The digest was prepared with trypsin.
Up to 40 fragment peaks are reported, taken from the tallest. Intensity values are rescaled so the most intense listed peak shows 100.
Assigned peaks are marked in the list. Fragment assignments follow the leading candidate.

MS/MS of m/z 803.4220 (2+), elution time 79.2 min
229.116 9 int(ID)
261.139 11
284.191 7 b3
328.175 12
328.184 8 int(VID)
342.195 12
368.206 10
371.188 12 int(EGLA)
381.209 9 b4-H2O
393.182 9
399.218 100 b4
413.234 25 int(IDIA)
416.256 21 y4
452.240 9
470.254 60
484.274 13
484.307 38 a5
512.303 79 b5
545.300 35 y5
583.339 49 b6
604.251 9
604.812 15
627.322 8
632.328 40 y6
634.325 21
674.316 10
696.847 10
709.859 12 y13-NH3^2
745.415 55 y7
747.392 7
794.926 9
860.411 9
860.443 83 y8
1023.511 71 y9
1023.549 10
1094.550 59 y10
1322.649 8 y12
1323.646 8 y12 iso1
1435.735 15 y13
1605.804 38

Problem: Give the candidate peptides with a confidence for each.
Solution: AVIDIAYDISEGLAR (prob. 0.99)